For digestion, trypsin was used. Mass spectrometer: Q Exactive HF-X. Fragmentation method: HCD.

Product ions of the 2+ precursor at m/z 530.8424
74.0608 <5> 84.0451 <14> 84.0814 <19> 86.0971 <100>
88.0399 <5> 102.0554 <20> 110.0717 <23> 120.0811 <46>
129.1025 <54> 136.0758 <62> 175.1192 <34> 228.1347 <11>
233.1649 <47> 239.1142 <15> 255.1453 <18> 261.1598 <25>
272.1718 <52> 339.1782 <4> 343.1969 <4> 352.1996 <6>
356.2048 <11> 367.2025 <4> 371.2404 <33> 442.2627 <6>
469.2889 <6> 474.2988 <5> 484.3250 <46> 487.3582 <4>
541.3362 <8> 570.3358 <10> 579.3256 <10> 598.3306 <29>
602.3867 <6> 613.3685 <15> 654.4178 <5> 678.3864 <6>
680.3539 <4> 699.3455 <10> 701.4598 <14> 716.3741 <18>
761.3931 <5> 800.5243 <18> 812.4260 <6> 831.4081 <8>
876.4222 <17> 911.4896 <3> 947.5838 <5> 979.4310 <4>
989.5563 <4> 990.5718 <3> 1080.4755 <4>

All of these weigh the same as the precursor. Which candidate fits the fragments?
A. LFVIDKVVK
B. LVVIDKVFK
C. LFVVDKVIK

LFVVDKVIK, labeled C. Match counts for b and y ions: 5 for A, 2 for B and 7 for C.

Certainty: 99%
Annotation: 487.3582 y4, 602.3867 y5, 701.4598 y6, 800.5243 y7, 947.5838 y8, 474.2988 y8++, 261.1598 b2, 129.1025 y1-H2O, 343.1969 b6-NH3++, 233.1649 a2, 442.2627 internal VVDK, 84.0814 immonium K-NH3, 86.0971 immonium L/I, 88.0399 immonium D, 120.0811 immonium F
Probable co-eluting peptide: AQRIEYDCELVPR/3 at m/z 531.27, with 175.1192 y1, 272.1718 y2, 356.2048 b3, 371.2404 y3, 469.2889 b4, 484.3250 y4, 598.3306 b5, 613.3685 y5, 716.3741 y6, 761.3931 b6, 831.4081 y7, 876.4222 b7, 979.4310 b8